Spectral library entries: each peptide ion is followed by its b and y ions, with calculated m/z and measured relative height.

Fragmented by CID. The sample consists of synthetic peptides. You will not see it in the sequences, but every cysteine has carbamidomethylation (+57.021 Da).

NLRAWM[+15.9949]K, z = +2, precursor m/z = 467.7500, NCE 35
147.113 182 y1
228.134 68 b2
276.136 45 y4^2+
294.148 250 y2
321.180 68 b5^2+
354.187 136 y5^2+
384.235 227 b3
394.697 295 b6^2+
410.729 159 y6^2+
455.272 159 b4
480.228 68 y3
551.265 204 y4
641.352 613 b5
707.366 272 y5
788.387 999 b6

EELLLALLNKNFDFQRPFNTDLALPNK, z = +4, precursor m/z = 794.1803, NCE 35
358.208 70 y3
372.177 10 b3
471.293 50 y4
485.261 20 b4
542.330 130 y5
598.345 20 b5
615.330 20 y11^2+
626.369 50 b11^2+
641.664 50 y16^3+
655.414 100 y6
669.382 40 b6
679.678 10 y17^3+
693.380 80 y12^2+
699.903 70 b12^2+
722.376 50 y18^3+
757.410 100 y13^2+
760.390 160 y19^3+
768.411 10 b19^3+
770.441 60 y7
782.466 40 b7
830.944 340 y14^2+
835.780 450 y21^3+
840.436 50 b21^3+
859.459 999 y22^3+
871.488 20 y8
878.130 50 b22^3+
888.457 529 y15^2+
894.980 10 b15^2+
895.550 60 b8
897.154 490 y23^3+
901.810 40 b23^3+
934.848 150 y24^3+
939.504 30 b24^3+
961.992 100 y16^2+
973.031 200 b16^2+
1009.593 40 b9
1015.557 20 y26^3+
1019.013 120 y17^2+
1132.600 10 y10
1251.731 100 b11
1260.150 60 b21^2+

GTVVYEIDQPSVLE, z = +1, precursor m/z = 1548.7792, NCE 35
520.277 20 b5
544.298 130 y5
649.319 140 b6
672.356 110 y6
762.403 200 b7
787.383 50 y7
877.430 190 b8
900.467 70 y8
1005.489 999 b9
1029.510 50 y9
1102.542 70 b10
1189.573 80 b11
1192.573 80 y10
1288.642 899 b12
1291.642 30 y11
1401.726 759 b13

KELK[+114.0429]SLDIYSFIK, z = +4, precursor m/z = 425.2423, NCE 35
147.113 20 y1
204.136 20 y3^2+
247.652 70 y4^2+
258.145 20 b2
260.197 40 y2
307.187 260 b4^2+
310.175 60 b7^3+
329.184 310 y5^2+
347.869 60 b8^3+
350.703 40 b5^2+
371.229 100 b3
385.726 100 y6^2+
402.224 250 b9^3+
407.265 300 y3
431.235 20 b10^3+
443.239 50 y7^2+
464.759 999 b7^2+
494.297 709 y4
499.781 30 y8^2+
517.952 20 b12^3+
521.301 759 b8^2+
523.956 90 y12^3+
543.297 50 y9^2+
602.832 110 b9^2+
613.367 20 b4
646.348 50 b10^2+
657.361 290 y5
719.882 30 b11^2+
720.909 20 y11^2+
770.445 20 y6

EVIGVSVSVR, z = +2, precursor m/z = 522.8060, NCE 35
175.119 20 y1
229.118 100 b2
274.187 30 y2
342.202 50 b3
361.219 150 y3
399.224 30 b4
408.751 220 y8^2+
460.288 100 y4
498.292 150 b5
547.320 999 y5
585.324 20 b6
646.388 80 y6
684.393 10 b7
703.410 300 y7
771.425 10 b8
816.494 200 y8

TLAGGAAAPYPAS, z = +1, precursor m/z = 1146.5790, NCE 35
437.203 30 y4
471.256 10 b6
534.256 529 y5
542.293 40 b7
605.293 240 y6
613.330 260 b8
676.330 70 y7
710.383 50 b9
747.367 20 y8
804.389 20 y9
861.410 70 y10
873.446 609 b10
932.447 70 y11
970.499 410 b11
1041.536 999 b12

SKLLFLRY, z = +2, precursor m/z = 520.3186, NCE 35
182.081 70 y1
216.134 330 b2
295.189 40 b5^2+
329.218 230 b3
338.182 100 y2
356.213 10 y5^2+
412.755 20 y6^2+
429.782 340 b7^2+
442.302 290 b4
451.266 190 y3
476.803 90 y7^2+
589.371 90 b5
598.335 629 y4
702.455 50 b6
711.419 819 y5
824.503 999 y6
858.556 60 b7

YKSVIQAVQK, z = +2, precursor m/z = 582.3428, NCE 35
275.171 60 y2
292.166 200 b2
374.240 40 y3
379.198 50 b3
436.764 10 y8^2+
445.277 70 y4
478.266 60 b4
500.811 90 y9^2+
509.290 30 b9^2+
573.336 999 y5
591.350 20 b5
686.420 180 y6
719.409 70 b6
785.488 120 y7
790.446 40 b7
872.520 789 y8
889.514 60 b8
1000.615 10 y9
1017.573 90 b9